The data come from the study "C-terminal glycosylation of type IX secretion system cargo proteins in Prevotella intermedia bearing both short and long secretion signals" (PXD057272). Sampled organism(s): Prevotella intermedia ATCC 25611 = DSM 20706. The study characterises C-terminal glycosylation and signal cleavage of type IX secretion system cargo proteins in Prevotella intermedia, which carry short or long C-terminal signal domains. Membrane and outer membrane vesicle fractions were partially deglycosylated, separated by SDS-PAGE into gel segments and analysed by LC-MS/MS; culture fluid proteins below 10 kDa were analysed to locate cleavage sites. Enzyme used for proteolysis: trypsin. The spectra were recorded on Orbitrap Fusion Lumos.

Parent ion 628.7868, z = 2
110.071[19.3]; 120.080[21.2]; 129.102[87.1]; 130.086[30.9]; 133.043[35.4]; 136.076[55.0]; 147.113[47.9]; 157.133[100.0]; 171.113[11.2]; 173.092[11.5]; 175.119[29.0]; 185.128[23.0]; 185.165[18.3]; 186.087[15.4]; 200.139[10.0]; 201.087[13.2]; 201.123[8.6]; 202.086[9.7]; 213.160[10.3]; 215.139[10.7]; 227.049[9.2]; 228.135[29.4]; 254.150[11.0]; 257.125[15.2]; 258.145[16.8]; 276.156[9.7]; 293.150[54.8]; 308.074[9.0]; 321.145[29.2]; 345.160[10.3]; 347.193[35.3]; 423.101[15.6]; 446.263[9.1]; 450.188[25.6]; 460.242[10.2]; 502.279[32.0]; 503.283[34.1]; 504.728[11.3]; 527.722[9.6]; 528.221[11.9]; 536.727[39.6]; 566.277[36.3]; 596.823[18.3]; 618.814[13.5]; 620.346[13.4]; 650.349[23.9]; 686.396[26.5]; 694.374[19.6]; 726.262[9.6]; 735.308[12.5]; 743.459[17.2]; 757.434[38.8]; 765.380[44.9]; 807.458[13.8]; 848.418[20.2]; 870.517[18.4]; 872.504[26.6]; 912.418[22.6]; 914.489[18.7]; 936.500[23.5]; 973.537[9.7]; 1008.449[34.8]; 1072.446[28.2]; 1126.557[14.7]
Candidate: AIC[Carbamidomethyl]M[Oxidation]DFGVAEK (firm)
Formula: C53H85N13O18S2 | Precursor mass error: +1.1 ppm | Order not fixed by the main ion series: A1-I2
Peaks accounted for: a2 = 157.133; y1-18 = 129.102; y1 = 147.113; y7 = 765.380; y9(2+) = 536.727; imm C(cam) = 133.043; y3 = 347.193; y9-64 = 1008.449; y5 = 503.283; y1-17 = 130.086; GVA internal = 228.135; y9 = 1072.446; y6 = 650.349; b2 = 185.128; y8 = 912.418; imm F = 120.080; y8-64 = 848.418; y2-18 = 258.145; C[Carbamidomethyl]M[Oxidation]D internal = 423.101; y9-18(2+) iso1 = 528.221; y9-64(2+) = 504.728; b3 = 345.160; y2 = 276.156; y9-18(2+) = 527.722; y4 = 446.263